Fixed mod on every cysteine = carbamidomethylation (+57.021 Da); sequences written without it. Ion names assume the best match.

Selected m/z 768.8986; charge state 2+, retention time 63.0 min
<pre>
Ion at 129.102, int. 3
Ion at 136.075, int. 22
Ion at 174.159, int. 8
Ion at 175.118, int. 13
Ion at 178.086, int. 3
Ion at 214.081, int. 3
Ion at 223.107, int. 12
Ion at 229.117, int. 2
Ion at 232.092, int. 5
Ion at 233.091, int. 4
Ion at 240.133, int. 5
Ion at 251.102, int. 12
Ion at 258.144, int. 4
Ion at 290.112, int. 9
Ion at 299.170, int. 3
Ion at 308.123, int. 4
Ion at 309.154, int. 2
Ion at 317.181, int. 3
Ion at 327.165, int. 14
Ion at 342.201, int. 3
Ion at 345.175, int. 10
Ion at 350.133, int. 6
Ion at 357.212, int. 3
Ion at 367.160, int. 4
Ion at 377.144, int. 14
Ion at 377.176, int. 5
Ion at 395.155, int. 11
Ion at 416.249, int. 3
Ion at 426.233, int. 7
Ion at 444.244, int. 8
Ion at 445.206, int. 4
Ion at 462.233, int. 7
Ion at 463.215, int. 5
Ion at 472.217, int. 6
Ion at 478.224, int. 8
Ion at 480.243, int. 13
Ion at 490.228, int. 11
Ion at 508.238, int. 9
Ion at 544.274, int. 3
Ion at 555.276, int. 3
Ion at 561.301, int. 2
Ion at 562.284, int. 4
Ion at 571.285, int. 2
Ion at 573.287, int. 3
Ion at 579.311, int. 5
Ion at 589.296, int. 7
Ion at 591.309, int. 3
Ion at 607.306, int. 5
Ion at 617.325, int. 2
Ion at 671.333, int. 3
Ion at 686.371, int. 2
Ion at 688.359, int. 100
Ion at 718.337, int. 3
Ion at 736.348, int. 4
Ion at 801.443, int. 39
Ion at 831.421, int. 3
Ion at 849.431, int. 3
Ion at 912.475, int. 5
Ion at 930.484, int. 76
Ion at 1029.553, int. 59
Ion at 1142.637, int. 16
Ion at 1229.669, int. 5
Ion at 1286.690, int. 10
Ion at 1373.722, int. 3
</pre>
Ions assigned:
- 688.359: y6
- 930.484: y8
- 1029.553: y9
- 801.443: y7
- 136.075: Y immonium
- 1142.637: y10
- 377.144: b4-H2O
- 480.243: a5
- 175.118: y1
- 251.102: b2
- 223.107: a2
- 490.228: b5-H2O
- 395.155: b4
- 1286.690: y12
- 345.175: internal SGSL
- 290.112: b3-H2O
- 508.238: b5
- 478.224: y4
- 589.296: b6-H2O
- 240.133: internal GSL-H2O
- 607.306: b6
- 579.311: a6
- 912.475: y8-H2O
- 232.092: internal SGS
- 377.176: y3
- 1229.669: y11
- 367.160: a4
- 258.144: internal GSL
- 736.348: b7
- 233.091: b2-H2O
- 308.123: b3
- 718.337: b7-H2O
- 342.201: internal LVE
- 1373.722: y13
- 357.212: internal GSLV
- 214.081: internal SGS-H2O
- 671.333: y6-NH3
- 849.431: b8
- 831.421: b8-H2O
- 591.309: y5
- 229.117: internal VE
Candidate sequences: {"YSGSLVELPITSDR": "99%"}
Modifications: none; Theoretical neutral mass: 1535.7831 Da; Explained intensity: 84%; Backbone bonds with an ion: 12 of 13; From protein: Secreted aspartic protease 6 (SAP6, Q5AC08); Protein's organism: Candida albicans; Observed mass: 1535.783 Da

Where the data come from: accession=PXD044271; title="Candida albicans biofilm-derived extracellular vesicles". The sample was taken from Candida albicans. Sample conditions: strain: SC5314; material: biofilm-derived extracellular vesicles; medium: RPMI 1640 with HEPES; time: 48 h biofilm growth. The proteins had been digested by trypsin. Tandem mass spectra were obtained on Q Exactive HF.